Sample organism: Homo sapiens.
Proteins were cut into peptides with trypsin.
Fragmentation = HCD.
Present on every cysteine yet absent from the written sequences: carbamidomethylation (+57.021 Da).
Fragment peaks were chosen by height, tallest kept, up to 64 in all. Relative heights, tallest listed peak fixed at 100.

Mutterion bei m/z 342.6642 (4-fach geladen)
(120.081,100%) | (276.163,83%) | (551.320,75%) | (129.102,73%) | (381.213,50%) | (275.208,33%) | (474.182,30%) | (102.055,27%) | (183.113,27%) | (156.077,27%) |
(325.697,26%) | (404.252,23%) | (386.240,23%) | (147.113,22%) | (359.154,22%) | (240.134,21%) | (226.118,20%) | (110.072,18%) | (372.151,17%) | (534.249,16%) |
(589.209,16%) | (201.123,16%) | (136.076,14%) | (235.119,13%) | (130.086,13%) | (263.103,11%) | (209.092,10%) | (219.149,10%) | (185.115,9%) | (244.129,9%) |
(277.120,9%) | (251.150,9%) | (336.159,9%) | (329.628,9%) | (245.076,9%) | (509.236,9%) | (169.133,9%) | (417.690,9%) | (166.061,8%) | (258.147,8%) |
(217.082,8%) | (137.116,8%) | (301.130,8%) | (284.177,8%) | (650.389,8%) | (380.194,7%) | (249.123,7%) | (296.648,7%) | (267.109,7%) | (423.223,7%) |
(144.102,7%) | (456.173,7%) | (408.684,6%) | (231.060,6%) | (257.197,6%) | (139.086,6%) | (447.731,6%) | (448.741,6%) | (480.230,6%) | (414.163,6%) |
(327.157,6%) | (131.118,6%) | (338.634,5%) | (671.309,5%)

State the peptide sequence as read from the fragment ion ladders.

A precursor at m/z 342.6642 with charge 4+ means a neutral mass of 1366.628 Da.

y-ion ladder, read starting at the C-terminus, from H2O plus a proton (19.018):
y1 147.113: +128.095 = K
y2 275.208: +128.095 = K
y3 404.252: +129.044 = E
y4 551.320: +147.068 = F
y5 650.389: +99.069 = V
From the end of the y ladder to the whole peptide (MH+): 717.25 = a gap, not read here

Here is the b series, read from the N-terminus and starting from a proton (1.007):
b2 244.129: +243.122 = a gap consistent with D + K, or R + S
b3 359.154: +115.025 = D
b4 474.182: +115.028 = D
b5 589.209: +115.027 = D

Joining the ladders at b 589.209 and y 650.389: 129.04 = E

Combined: [243.122]DDDEVFEKK. These steps give only the mass of each gap.

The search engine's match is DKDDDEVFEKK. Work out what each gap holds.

Gap 243.122 -> DK (243.122)
The whole peptide comes to 1366.625 Da, against 1366.628 measured.

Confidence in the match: very high, 99%
Peaks accounted for: y1 at 147.11 | y2 at 275.21 | y3 at 404.25 | y4 at 551.32 | y4^2+ at 276.16 | y5 at 650.39 | y5^2+ at 325.70 | y7^2+ at 447.73 | b2 at 244.13 | b3 at 359.15 | b4 at 474.18 | b5 at 589.21 | y1-H2O at 129.10 | y1-NH3 at 130.09 | y2-H2O at 257.20 | y3-H2O at 386.24 | y6-H2O^2+ at 381.21 | b2-H2O at 226.12 | b4-H2O at 456.17 | internal-DE-CO at 217.08 | internal-DD at 231.06 | internal-EK-H2O at 240.13 | internal-DE at 245.08 | internal-FE-CO at 249.12 | internal-EK at 258.15 | internal-FE at 277.12 | imm. E at 102.06 | imm. F at 120.08